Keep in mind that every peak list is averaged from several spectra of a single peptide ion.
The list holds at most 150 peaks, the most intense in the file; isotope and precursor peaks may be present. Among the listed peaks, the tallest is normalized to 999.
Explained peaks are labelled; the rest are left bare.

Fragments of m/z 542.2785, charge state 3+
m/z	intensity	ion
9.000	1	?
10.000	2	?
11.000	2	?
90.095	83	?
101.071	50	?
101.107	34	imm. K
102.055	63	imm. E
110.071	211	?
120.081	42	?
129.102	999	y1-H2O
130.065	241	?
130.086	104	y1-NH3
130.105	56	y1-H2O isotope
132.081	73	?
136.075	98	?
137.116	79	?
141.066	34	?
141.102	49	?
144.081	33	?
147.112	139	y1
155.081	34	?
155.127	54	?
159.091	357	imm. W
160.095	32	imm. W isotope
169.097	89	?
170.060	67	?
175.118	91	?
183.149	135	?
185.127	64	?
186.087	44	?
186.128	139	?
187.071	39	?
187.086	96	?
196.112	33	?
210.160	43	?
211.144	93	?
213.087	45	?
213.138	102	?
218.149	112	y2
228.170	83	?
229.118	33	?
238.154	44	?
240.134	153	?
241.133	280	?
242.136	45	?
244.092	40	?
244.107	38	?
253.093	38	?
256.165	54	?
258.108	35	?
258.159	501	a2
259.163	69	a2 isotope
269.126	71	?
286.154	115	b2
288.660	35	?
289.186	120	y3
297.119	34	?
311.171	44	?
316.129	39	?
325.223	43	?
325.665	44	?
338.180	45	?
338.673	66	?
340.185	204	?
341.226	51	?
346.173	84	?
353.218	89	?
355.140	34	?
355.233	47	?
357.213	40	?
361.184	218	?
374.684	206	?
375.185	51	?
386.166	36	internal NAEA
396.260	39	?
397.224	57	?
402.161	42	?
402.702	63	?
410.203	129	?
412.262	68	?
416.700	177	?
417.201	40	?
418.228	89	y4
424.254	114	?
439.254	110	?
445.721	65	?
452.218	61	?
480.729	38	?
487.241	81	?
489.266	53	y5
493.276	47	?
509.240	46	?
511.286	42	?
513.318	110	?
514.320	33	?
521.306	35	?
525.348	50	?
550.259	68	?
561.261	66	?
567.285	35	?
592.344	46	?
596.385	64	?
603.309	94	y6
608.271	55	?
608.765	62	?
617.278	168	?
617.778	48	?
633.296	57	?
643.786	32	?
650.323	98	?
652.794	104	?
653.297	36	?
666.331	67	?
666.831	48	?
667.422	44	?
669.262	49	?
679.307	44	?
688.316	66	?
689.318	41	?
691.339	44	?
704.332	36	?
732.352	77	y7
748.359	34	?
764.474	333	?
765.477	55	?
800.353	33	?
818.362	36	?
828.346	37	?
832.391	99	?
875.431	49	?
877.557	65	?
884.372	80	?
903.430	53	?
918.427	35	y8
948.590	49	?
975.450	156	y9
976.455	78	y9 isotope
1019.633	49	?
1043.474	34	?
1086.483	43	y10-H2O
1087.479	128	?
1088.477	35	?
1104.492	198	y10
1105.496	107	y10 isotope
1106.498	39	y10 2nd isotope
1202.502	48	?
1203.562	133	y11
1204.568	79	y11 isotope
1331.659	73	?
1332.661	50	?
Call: WVK(+8)VEGWENAEAAK, 0.99
PTMs: a heavy SILAC label on K3
Calculated mass: 1623.8137 Da
Intensity explained: 31%
Protein: Inorganic pyrophosphatase (ppa, P0A7A9)
Residues whose order the peaks leave open: W1-V2

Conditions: This sample is of Escherichia coli origin. Tandem mass spectra were obtained by HCD.